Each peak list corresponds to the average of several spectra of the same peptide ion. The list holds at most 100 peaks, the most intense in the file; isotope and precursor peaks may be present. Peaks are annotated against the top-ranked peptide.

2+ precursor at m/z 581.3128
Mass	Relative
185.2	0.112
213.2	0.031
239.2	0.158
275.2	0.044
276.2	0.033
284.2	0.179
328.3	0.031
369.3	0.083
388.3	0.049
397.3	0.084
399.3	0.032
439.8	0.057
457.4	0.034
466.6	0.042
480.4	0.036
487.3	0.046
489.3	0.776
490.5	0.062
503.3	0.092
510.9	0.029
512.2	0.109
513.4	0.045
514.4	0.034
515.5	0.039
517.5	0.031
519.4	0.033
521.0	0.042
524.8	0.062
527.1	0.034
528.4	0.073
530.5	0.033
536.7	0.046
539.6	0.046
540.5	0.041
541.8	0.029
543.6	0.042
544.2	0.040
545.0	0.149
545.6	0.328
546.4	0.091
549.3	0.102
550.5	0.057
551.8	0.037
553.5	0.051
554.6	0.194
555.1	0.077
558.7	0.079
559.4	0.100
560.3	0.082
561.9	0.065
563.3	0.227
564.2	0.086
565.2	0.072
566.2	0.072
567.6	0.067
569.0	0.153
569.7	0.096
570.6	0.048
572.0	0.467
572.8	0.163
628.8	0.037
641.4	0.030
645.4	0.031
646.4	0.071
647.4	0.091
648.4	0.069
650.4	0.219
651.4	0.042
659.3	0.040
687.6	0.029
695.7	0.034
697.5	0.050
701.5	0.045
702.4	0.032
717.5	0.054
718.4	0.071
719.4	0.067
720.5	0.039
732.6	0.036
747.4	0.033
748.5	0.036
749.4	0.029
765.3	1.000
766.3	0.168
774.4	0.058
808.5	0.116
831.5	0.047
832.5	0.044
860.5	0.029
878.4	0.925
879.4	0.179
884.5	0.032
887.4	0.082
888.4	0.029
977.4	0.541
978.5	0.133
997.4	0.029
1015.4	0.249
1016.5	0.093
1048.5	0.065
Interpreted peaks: 765.3: y6, 878.4: y7, 489.3: y8 2+, 977.4: y8, 572.0: p-H2O 2+, 1015.4: b9, 650.4: y5, 284.2: b3, 879.4: y7 isotope, 766.3: y6 isotope, 978.5: y8 isotope, 185.2: b2, 512.2: b5, 1016.5: b9 isotope, 503.3: y4, 397.3: b4, 369.3: a4, 887.4: b8, 1048.5: y9, 774.4: b7, 388.3: y3, 275.2: y2, 651.4: y5 isotope, 659.3: b6, 747.4: y6-H2O, 641.4: b6-H2O, 997.4: b9-H2O, 888.4: b8 isotope
Proposed peptides:
#1 IAVLDM[Oxidation]DLQK 99%
Modifications: oxidation on M6
Elemental formula: C50H88N12O17S
Matched intensity: 55%
Source protein: T-complex protein 1 subunit alpha (cct1, O94501)
Position in protein: 239-248

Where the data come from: Origin (species): Schizosaccharomyces pombe. For these spectra the fragmentation method was CID. Fragments were measured at unit resolution, so match them within 0.5 m/z.